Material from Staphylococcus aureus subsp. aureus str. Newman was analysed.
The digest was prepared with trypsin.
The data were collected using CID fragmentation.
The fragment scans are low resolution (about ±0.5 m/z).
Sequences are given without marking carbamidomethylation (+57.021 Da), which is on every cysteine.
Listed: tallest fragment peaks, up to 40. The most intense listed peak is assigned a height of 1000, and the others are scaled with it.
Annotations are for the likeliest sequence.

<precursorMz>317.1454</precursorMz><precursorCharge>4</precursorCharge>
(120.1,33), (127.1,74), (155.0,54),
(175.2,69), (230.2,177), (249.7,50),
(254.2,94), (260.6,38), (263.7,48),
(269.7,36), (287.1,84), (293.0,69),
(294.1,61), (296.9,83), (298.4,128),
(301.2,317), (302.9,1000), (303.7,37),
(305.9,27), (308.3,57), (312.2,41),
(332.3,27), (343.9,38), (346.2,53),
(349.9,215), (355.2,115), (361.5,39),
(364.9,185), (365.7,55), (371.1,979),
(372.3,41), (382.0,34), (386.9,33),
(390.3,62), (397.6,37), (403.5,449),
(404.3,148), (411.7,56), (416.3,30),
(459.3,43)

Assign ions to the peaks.
y1 175.2
y2 312.2
y3 459.3
y3²⁺ 230.2
b2 155.0
b10³⁺ 364.9
imm. F 120.1

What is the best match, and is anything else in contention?
GPM[+15.9949]SHGSHFHR (99%)

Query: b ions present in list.
b2 and b10.

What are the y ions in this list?
y1, y2 and y3.

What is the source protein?
Large ribosomal subunit protein uL3 (rplC, A6QJ92), residues 139 to 149.